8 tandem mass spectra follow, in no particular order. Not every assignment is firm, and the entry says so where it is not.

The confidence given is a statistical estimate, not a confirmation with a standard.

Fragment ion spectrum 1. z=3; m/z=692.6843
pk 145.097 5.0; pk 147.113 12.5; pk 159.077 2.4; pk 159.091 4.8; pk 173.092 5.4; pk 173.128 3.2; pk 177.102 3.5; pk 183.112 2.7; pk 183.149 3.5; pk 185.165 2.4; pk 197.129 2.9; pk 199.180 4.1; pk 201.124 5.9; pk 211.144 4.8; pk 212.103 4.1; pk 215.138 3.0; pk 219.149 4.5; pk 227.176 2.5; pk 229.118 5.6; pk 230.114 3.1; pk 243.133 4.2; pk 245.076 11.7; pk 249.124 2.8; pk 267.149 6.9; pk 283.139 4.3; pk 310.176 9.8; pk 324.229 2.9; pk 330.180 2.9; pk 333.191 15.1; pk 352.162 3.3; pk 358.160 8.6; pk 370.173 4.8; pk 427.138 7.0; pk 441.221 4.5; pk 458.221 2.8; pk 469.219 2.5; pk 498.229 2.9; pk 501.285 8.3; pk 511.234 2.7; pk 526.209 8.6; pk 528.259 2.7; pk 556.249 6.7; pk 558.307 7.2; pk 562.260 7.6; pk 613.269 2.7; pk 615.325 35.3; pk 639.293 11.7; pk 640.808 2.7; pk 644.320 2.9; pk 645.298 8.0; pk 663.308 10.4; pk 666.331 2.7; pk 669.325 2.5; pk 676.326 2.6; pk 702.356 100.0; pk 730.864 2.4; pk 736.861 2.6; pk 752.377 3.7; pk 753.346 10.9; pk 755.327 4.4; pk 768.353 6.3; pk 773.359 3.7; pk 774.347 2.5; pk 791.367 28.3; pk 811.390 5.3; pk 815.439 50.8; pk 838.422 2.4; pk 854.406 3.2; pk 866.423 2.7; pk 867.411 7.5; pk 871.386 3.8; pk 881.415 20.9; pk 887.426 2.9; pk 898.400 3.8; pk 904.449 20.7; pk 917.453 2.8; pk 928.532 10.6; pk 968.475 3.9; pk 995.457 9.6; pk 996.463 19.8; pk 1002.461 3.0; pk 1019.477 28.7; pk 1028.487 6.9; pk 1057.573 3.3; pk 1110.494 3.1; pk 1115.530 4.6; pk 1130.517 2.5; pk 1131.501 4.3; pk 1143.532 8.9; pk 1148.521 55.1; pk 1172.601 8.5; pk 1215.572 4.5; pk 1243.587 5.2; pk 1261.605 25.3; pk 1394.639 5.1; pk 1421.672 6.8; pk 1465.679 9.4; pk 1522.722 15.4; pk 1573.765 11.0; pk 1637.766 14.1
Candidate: [Carbamidomethyl]-KNDFTQIDELISGGPAWK
Estimated confidence: tentative
Not ruled out: K[Carbamidomethyl]NDFTQIDELISGGPAWK, speculative; KND[Carbamidomethyl]FTQIDELISGGPAWK, speculative
Localization is not certain.
Ion assignments (first sequence): y(1) = 147.11; Imm-W = 159.09; internal IS-CO = 173.13; internal IS-H2O = 183.11; internal LI-CO = 199.18; internal IS = 201.12; internal GGP = 212.10; internal EL-CO = 215.14; internal LI = 227.18; internal ID = 229.12; internal TQ = 230.11; internal EL = 243.13; internal DE = 245.08; internal FT = 249.12; b(2)-NH3 = 283.14; y(2) = 333.19; internal IDE = 358.16; internal TQID = 458.22; y(4) = 501.29; y(5) = 558.31; b(4) = 562.26; y(6) = 615.33; b(5)-H2O = 645.30; b(5) = 663.31; y(7) = 702.36; b(6)-H2O = 773.36; b(6)-NH3 = 774.35; b(6) = 791.37; y(8) = 815.44; b(7)-NH3 = 887.43; b(7) = 904.45; y(9) = 928.53; b(8)-NH3 = 1002.46; b(8) = 1019.48; y(10) = 1057.57; b(9)-H2O = 1130.52; b(9)-NH3 = 1131.50; b(9) = 1148.52; y(11) = 1172.60; b(10)-H2O = 1243.59; b(10) = 1261.61

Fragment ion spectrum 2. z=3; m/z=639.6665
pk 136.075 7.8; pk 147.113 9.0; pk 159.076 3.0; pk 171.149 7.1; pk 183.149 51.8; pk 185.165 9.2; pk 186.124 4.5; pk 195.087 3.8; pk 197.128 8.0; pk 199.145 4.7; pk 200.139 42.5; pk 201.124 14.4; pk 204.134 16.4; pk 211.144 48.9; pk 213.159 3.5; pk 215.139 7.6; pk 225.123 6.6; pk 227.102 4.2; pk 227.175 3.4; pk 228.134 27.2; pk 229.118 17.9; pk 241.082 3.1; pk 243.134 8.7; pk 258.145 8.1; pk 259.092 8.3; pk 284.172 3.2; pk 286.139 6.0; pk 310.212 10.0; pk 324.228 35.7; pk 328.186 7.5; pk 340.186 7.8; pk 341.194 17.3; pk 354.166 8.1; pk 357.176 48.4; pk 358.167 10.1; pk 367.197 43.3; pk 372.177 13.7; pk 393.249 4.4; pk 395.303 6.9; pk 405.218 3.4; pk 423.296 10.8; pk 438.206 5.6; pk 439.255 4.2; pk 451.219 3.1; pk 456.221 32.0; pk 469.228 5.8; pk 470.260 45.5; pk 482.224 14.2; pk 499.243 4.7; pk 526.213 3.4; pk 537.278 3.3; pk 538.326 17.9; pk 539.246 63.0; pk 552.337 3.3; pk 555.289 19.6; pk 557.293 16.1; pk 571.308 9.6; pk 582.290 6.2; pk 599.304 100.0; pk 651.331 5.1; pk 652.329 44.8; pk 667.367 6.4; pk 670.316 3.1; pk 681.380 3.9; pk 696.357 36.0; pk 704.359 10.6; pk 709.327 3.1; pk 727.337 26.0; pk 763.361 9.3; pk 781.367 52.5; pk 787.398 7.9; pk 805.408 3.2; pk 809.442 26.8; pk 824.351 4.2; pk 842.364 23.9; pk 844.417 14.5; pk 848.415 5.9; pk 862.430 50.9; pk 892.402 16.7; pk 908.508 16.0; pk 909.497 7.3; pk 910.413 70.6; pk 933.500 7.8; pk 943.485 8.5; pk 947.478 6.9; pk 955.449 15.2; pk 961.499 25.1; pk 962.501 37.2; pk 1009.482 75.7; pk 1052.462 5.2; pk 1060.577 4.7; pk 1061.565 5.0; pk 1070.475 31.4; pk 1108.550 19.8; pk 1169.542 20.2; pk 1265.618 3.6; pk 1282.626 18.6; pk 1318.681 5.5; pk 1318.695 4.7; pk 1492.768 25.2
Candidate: [Carbamidomethyl]-AVELEPLVVEELGDYGK
Estimated confidence: fair
Ion assignments: Imm-Y = 136.08; y(1) = 147.11; internal VV-CO = 171.15; internal PL-CO = 183.15; internal LV-CO = 185.17; y(2)-H2O = 186.12; internal VV = 199.15; a(2) = 200.14; internal VE-CO = 201.12; y(2) = 204.13; internal PL = 211.14; internal LV = 213.16; internal EL-CO = 215.14; internal EL-H2O = 225.12; internal EP = 227.10; b(2) = 228.13; internal VE = 229.12; internal EE-H2O = 241.08; internal EL = 243.13; internal EE = 259.09; internal LGD = 286.14; internal PLV = 310.21; internal VVE = 328.19; internal LEP = 340.19; internal ELE-H2O = 354.17; b(3) = 357.18; y(3) = 367.20; internal ELE = 372.18; internal EPLV = 439.26; internal ELEP = 469.23; b(4) = 470.26; y(4) = 482.22; internal PLVVE = 538.33; y(5) = 539.25; a(5) = 571.31; b(5) = 599.30; y(12)-NH3++ = 651.33; y(6) = 652.33; internal PLVVEE = 667.37; b(6) = 696.36; y(7)-H2O = 763.36; y(7) = 781.37; b(7) = 809.44; y(8)-H2O = 892.40; b(8) = 908.51; y(8) = 910.41; y(9) = 1009.48; y(10) = 1108.55; y(12) = 1318.70

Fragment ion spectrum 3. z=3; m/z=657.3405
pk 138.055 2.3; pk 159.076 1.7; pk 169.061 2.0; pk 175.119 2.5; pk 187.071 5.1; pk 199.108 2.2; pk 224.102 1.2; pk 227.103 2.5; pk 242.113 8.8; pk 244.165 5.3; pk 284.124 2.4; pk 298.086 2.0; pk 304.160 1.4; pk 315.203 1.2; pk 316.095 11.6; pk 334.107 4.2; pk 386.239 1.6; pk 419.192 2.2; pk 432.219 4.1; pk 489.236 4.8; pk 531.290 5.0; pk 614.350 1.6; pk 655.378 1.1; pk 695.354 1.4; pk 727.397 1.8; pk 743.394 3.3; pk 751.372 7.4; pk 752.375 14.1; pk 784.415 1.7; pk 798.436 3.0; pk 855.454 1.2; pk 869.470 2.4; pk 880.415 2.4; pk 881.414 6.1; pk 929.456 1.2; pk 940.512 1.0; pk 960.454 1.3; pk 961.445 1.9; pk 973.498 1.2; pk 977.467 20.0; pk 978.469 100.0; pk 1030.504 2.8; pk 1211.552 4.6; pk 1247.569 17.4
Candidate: KAVVAEEAAATE[Carbamidomethyl]EVEAAPK
Estimated confidence: speculative
Ion assignments: y(2) = 244.17; y(3) = 315.20; y(4) = 386.24; y(6) = 614.35; b(7) = 727.40; y(7) = 743.39; b(8) = 798.44; b(9) = 869.47; y(8) = 929.46; b(10) = 940.51; y(9) = 1030.50

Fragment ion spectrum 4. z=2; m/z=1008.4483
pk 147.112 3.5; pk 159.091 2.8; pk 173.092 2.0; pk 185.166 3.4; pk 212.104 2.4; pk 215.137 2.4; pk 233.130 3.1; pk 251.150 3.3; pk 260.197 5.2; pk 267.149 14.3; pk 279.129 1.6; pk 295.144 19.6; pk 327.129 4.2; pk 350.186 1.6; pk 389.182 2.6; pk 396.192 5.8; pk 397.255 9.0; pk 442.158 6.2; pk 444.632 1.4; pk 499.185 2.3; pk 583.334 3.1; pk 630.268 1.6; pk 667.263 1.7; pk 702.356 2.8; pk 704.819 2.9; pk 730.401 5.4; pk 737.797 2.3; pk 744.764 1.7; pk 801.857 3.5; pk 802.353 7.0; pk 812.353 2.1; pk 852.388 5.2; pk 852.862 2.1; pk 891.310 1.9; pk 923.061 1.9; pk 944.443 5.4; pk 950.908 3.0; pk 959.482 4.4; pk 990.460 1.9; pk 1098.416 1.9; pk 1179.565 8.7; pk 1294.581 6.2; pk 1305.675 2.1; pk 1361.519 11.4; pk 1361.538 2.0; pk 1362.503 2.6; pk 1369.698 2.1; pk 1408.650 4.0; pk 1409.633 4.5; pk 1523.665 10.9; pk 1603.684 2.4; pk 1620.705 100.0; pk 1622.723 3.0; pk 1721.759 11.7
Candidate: FFTPN[Deamidated]NDGYNDFWHIK
Estimated confidence: fair
Not ruled out: FFTPNN[Deamidated]DGYNDFWHIK, speculative
Localization is not certain.
Ion assignments (first sequence): y(1) = 147.11; Imm-W = 159.09; internal HI = 251.15; y(2) = 260.20; a(2) = 267.15; b(2) = 295.14; internal PN[Deamidated]N = 327.13; b(3) = 396.19; y(3) = 397.26; internal PN[Deamidated]ND = 442.16; y(4) = 583.33; y(11)++ = 704.82; y(5) = 730.40; y(13)-H2O++ = 801.86; y(13)-NH3++ = 802.35; y(14)-H2O++ = 852.39; y(14)-NH3++ = 852.86; y(7) = 959.48; y(9) = 1179.57; y(10) = 1294.58; y(11) = 1408.65; y(12) = 1523.67; y(13)-NH3 = 1603.68; y(13) = 1620.71; y(14) = 1721.76

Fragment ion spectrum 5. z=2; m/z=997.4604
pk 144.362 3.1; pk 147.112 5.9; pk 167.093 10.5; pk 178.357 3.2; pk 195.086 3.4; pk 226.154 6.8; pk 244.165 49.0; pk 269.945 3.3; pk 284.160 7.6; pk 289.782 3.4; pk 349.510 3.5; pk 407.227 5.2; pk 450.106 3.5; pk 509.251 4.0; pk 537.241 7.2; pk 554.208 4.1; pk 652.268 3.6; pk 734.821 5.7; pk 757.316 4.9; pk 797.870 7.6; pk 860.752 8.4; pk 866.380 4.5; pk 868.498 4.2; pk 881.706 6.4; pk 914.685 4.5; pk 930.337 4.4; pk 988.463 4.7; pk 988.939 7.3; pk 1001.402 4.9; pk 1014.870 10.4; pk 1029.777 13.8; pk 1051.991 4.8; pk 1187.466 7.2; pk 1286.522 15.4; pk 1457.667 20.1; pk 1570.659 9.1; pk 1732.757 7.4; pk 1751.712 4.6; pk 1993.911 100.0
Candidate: [Formyl]-NSIGHGYEDEGVTVTYPK
Estimated confidence: tentative
Not ruled out: NS[Formyl]IGHGYEDEGVTVTYPK, speculative
Localization is not certain.
Ion assignments (first sequence): y(1) = 147.11; internal GH-CO = 167.09; internal GH = 195.09; y(2)-H2O = 226.15; y(2) = 244.17; y(3) = 407.23; b(5) = 537.24; b(14)-H2O++ = 734.82; b(7) = 757.32; y(14)++ = 797.87; precursor-H2O++ = 988.46; precursor-NH3++ = 988.94; b(9) = 1001.40; b(11) = 1187.47; b(12) = 1286.52; y(13) = 1457.67; b(15)-NH3 = 1570.66; b(16)-H2O = 1732.76; precursor = 1993.91

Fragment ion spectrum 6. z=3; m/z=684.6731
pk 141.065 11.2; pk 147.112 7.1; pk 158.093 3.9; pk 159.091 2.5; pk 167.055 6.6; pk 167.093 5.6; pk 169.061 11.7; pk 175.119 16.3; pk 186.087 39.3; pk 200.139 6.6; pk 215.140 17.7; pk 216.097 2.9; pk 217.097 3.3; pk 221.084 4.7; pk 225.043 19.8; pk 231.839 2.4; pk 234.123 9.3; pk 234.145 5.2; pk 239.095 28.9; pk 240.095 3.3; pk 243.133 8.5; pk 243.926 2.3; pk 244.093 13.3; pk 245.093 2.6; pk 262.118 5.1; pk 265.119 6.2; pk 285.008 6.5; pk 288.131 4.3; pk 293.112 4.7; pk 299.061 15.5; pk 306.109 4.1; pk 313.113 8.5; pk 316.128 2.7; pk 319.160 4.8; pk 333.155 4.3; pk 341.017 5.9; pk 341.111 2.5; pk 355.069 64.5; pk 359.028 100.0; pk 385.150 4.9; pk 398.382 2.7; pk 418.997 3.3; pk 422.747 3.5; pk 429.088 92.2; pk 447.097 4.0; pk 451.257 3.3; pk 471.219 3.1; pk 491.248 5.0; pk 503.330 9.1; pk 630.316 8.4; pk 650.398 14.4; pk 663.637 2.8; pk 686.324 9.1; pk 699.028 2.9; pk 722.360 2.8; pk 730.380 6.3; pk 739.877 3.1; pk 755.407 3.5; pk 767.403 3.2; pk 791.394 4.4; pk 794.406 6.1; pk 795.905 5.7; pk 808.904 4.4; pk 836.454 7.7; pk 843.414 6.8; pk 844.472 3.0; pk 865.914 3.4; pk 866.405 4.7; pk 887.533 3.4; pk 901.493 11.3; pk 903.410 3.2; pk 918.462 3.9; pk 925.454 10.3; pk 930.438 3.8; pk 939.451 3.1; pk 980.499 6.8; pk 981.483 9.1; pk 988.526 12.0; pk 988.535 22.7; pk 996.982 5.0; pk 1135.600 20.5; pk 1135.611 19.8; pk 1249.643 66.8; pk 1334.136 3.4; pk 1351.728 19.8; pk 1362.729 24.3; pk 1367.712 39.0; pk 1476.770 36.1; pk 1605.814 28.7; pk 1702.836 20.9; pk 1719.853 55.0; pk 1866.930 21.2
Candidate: ANFNENINFSGH[Carbamidomethyl]FSLKR
Estimated confidence: good
Ion assignments: a(2) = 158.09; b(2)-NH3 = 169.06; y(1) = 175.12; b(2) = 186.09; y(3)-NH3++ = 200.14; b(3)-NH3 = 316.13; b(3) = 333.16; y(6)++ = 422.75; y(7)++ = 451.26; internal NENI = 471.22; y(4) = 503.33; y(5) = 650.40; y(12)-NH3++ = 730.38; y(13)-H2O++ = 794.41; y(6) = 844.47; b(15)-H2O++ = 866.41; y(7) = 901.49; y(15)-NH3++ = 925.45; b(16)-H2O++ = 930.44; b(16)++ = 939.45; y(8) = 988.54; y(9) = 1135.60; y(10) = 1249.64; y(11) = 1362.73; y(12) = 1476.77; y(13) = 1605.81; y(14)-NH3 = 1702.84; y(14) = 1719.85; y(15) = 1866.93

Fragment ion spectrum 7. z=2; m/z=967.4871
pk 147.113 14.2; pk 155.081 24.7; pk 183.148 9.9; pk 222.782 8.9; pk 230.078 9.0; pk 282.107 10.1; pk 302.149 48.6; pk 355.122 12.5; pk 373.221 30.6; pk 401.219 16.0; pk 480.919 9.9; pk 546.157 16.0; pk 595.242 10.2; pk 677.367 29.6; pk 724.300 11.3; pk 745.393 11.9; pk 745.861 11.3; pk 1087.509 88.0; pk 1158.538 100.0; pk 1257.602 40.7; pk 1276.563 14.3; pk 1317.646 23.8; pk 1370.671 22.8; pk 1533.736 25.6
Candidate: GPFVYLVAGD[Carbamidomethyl]NPEVNASK
Estimated confidence: speculative
Not ruled out: GPFVYLVAGDNPE[Carbamidomethyl]VNASK, speculative
Localization is not certain.
Ion assignments (first sequence): y(1) = 147.11; b(2) = 155.08; internal GD[Carbamidomethyl] = 230.08; b(3) = 302.15; a(4) = 373.22; b(4) = 401.22; b(6) = 677.37; y(10) = 1087.51; y(11) = 1158.54; y(12) = 1257.60; y(13) = 1370.67; y(14) = 1533.74

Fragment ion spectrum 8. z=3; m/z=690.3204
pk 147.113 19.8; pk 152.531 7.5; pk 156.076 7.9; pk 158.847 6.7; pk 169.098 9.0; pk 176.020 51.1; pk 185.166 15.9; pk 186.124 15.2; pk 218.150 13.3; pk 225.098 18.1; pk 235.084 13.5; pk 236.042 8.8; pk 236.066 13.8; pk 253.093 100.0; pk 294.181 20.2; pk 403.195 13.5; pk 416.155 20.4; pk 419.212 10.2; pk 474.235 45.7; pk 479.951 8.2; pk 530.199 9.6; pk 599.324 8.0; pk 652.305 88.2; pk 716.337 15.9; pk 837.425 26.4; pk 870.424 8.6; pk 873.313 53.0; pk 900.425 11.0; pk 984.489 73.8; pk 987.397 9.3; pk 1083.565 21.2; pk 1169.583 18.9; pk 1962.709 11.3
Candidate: DHYNNNDIVFK[Carbamidomethyl]GFSEGR
Estimated confidence: tentative
Not ruled out: DHYNNNDIVFKGFSE[Carbamidomethyl]GR, speculative
Localization is not certain.
Ion assignments (first sequence): a(2) = 225.10; b(2)-H2O = 235.08; b(2) = 253.09; b(3) = 416.16; y(7)++ = 419.21; b(4) = 530.20; y(6) = 652.31; y(7) = 837.43; b(7) = 873.31; y(15)-NH3++ = 900.43; y(8) = 984.49; y(9) = 1083.57

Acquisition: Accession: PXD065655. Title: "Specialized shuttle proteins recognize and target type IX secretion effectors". Species: Flavobacterium johnsoniae. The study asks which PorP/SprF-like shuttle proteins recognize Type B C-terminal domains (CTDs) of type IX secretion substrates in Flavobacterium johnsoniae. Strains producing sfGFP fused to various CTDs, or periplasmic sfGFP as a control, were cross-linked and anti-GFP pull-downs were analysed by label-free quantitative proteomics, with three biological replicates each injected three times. The proteins were cleaved with trypsin. The spectra were recorded on Q Exactive Plus. Multiply charged fragments may be listed at their singly charged m/z, since the data were charge-deconvoluted.